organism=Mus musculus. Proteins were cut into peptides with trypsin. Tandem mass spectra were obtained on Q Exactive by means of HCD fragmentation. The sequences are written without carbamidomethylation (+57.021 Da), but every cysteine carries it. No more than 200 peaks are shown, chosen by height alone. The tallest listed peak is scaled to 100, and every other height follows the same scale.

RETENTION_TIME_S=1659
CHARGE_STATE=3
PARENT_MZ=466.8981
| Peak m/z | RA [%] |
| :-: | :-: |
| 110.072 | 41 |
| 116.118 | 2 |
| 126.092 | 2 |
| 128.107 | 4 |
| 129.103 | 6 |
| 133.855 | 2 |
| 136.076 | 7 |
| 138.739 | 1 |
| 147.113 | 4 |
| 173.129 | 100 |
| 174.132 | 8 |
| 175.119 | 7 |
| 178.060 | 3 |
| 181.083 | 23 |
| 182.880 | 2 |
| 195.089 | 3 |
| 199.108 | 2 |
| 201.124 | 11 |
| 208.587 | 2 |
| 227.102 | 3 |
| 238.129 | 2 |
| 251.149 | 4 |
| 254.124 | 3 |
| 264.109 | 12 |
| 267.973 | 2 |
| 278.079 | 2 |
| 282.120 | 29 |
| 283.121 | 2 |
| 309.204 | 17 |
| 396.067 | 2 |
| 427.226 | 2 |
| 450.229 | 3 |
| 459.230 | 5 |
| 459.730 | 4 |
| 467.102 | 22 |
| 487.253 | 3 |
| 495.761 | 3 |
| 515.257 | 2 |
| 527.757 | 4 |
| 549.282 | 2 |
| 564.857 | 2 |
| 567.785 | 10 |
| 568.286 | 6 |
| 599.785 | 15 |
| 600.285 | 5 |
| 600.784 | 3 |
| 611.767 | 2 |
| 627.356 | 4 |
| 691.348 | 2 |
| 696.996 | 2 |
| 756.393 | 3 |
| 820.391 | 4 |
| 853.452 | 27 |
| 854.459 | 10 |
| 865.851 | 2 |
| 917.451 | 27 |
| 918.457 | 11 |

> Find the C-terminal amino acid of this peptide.
Arginine, written R.

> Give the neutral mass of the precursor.
With 1.00728 as the proton mass, (m/z − 1.00728) × 3 = 1397.672 Da.

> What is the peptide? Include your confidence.
SLSGHPEAAQM(ox)VR (secure, 99%)

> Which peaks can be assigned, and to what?
* 175.119 = y1
* 549.282 = y4
* 691.348 = y6
* 820.391 = y7
* 917.451 = y8
* 459.230 = y8++
* 527.757 = y9++
* 599.785 = y11++
* 201.124 = b2
* 627.356 = y6-CH4SO
* 853.452 = y8-CH4SO
* 450.229 = y8-H2O++
* 495.761 = y9-CH4SO++
* 567.785 = y11-CH4SO++
* 173.129 = a2
* 195.089 = int GH
* 199.108 = int PE-CO
* 227.102 = int PE
* 264.109 = int SGH-H2O
* 282.120 = int SGH
* 110.072 = Imm-H
* 174.132 = a2 isotope
* 283.121 = int SGH isotope
* 459.730 = y8++ isotope
* 568.286 = y11-CH4SO++ isotope
* 600.285 = y11++ isotope
* 600.784 = y11++ 2nd isotope
* 854.459 = y8-CH4SO isotope
* 918.457 = y8 isotope

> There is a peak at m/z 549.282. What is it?
What appears at m/z 549.282 is y4, namely the last 4 residues (QMVR), charge 1+.